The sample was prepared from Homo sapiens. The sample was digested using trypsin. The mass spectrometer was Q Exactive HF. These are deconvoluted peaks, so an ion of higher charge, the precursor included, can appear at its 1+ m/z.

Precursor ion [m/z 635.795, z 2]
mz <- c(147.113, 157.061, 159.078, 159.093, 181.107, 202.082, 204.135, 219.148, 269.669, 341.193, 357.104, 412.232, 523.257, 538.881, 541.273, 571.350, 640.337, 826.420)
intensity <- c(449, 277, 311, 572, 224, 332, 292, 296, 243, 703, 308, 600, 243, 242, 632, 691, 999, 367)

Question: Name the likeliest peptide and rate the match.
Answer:
1. SNGDAWVEAHGK (99%)

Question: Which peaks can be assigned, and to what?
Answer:
147.113 y1
159.093 imm W
202.082 b2
204.135 y2
341.193 y3
357.104 b4-NH3
412.232 y4
541.273 y5
640.337 y6
826.420 y7

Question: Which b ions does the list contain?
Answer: b2.

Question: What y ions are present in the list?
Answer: y1, y2, y3, y4, y5, y6 and y7.

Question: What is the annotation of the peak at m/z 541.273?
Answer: Peak at m/z 541.273, assigned y5: the last 5 residues (EAHGK), charge 1+.

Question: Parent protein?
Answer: Stress-70 protein, mitochondrial (HSPA9, P38646), residues 148 to 159.